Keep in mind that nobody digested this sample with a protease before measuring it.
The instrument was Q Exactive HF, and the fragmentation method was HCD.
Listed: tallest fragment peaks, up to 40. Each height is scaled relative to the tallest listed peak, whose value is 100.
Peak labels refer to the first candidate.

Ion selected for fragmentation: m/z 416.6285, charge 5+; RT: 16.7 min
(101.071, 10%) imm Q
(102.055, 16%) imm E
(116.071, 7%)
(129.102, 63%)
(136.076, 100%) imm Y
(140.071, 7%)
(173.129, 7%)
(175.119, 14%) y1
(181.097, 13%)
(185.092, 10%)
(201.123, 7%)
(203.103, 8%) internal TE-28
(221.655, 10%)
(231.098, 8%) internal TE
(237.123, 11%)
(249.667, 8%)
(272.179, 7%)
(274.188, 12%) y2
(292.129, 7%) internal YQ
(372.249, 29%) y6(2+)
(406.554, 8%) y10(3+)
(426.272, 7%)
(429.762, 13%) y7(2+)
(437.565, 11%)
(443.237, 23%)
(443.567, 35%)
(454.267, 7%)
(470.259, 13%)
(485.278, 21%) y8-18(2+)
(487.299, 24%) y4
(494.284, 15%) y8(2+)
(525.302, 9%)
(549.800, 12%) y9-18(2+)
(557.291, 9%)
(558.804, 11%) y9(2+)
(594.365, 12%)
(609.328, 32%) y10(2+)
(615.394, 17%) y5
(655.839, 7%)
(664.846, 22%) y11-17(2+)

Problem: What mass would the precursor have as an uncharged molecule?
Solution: It comes to 2078.106 Da, via (m/z − 1.00728) × 5.

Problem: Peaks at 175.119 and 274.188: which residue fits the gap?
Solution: That is a gap of 99.069, so it matches valine (V) (residue mass 99.068).

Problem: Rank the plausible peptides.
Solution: VKELTYQTEEDKKNVVR
Confidence: almost certain

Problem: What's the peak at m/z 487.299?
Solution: The ion at m/z 487.299 is y4, corresponding to the last 4 residues (NVVR), charge 1+.

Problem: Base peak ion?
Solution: Peak at m/z 136.076, assigned imm Y: the immonium ion of tyrosine.